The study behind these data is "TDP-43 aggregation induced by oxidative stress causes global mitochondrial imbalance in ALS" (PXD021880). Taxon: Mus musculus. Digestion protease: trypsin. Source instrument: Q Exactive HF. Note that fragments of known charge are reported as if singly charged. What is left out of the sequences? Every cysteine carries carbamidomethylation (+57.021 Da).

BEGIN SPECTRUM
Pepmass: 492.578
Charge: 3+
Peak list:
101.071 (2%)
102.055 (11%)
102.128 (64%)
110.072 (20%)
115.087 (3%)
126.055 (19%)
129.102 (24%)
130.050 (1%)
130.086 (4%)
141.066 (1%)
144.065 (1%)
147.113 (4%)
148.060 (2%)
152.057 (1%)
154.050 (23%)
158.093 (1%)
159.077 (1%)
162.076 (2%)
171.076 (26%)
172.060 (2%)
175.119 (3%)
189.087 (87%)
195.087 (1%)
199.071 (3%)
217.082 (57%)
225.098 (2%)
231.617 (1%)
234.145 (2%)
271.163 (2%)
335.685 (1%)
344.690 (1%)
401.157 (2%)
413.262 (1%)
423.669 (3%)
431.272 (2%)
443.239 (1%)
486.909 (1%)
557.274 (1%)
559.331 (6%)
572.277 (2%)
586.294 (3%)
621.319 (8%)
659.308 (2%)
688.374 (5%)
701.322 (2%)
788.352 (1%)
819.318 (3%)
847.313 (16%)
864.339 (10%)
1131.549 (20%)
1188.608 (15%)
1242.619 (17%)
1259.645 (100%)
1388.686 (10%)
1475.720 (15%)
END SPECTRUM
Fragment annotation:
101.071 → imm. Q
102.055 → imm. E
129.102 → y1-H2O
130.086 → y1-NH3
141.066 → int. AS-H2O
147.113 → y1
159.077 → int. AS
189.087 → a2
199.071 → b2-H2O
217.082 → b2
335.685 → y5-H2O²⁺
344.690 → y5²⁺
413.262 → y3-H2O
431.272 → y3
443.239 → int. ASRQ
559.331 → y4
586.294 → y9-NH3²⁺
621.319 → y10-H2O²⁺
659.308 → b6
688.374 → y5
788.352 → b7
1188.608 → y9
1242.619 → y10-NH3
1259.645 → y10
1388.686 → y11
1475.720 → prec
Putative IDs:
  SEASRQEEQQRK [99%]
Formula: C57H98N22O24
Residues whose order the peaks leave open: S4-Q6, Q10-R11